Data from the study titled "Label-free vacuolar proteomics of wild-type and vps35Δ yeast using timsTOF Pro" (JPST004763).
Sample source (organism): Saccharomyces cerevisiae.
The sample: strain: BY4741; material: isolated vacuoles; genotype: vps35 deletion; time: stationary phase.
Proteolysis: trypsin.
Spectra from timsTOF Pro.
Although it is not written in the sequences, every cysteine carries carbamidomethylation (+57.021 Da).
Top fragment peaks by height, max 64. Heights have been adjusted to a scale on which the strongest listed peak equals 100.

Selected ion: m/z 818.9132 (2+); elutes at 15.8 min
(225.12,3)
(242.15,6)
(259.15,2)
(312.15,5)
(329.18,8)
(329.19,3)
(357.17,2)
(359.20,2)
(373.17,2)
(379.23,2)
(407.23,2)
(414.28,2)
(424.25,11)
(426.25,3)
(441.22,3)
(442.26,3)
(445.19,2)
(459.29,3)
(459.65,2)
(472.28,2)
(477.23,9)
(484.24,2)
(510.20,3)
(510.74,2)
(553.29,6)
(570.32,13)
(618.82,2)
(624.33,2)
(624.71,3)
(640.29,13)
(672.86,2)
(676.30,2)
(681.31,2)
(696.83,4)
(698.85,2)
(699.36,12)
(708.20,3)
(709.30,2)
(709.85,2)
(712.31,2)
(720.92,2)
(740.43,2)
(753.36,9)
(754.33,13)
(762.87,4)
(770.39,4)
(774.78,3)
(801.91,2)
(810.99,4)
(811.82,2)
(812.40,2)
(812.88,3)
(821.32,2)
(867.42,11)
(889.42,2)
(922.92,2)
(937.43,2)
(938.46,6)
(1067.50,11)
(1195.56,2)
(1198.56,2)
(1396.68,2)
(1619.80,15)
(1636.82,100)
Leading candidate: LQSLQEALNYSNEK, 99%
Modifications: none
Molecular formula: C70H113N19O26
Precursor mass error: +0.9 ppm
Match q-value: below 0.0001
Protein match: NAP1-binding protein (NBP1, P52919)
Organism: Saccharomyces cerevisiae
Precursor neutral mass: 1635.812 Da
Residues whose order the peaks leave open: L1-Q2, S11-K14
Interpreted peaks:
(225.12,3) "b2-NH3"
(242.15,6) "b2"
(259.15,2) "?"
(312.15,5) "b3-NH3"
(329.18,8) "b3"
(329.19,3) "?"
(357.17,2) "?"
(359.20,2) "?"
(373.17,2) "y3-NH3"
(379.23,2) "?"
(407.23,2) "?"
(414.28,2) "?"
(424.25,11) "b4-H2O"
(426.25,3) "?"
(441.22,3) "?"
(442.26,3) "b4"
(445.19,2) "?"
(459.29,3) "?"
(459.65,2) "?"
(472.28,2) "?"
(477.23,9) "y4"
(484.24,2) "?"
(510.20,3) "?"
(510.74,2) "?"
(553.29,6) "b5-NH3"
(570.32,13) "b5"
(618.82,2) "?"
(624.33,2) "?"
(624.71,3) "?"
(640.29,13) "y5"
(672.86,2) "?"
(676.30,2) "?"
(681.31,2) "?"
(696.83,4) "?"
(698.85,2) "?"
(699.36,12) "b6"
(708.20,3) "?"
(709.30,2) "?"
(709.85,2) "?"
(712.31,2) "?"
(720.92,2) "?"
(740.43,2) "?"
(753.36,9) "y13-H2O++"
(754.33,13) "y6"
(762.87,4) "?"
(770.39,4) "b7"
(774.78,3) "?"
(801.91,2) "?"
(810.99,4) "?"
(811.82,2) "?"
(812.40,2) "?"
(812.88,3) "?"
(821.32,2) "?"
(867.42,11) "y7"
(889.42,2) "?"
(922.92,2) "?"
(937.43,2) "?"
(938.46,6) "y8"
(1067.50,11) "y9"
(1195.56,2) "y10"
(1198.56,2) "?"
(1396.68,2) "?"
(1619.80,15) "?"
(1636.82,100) "p"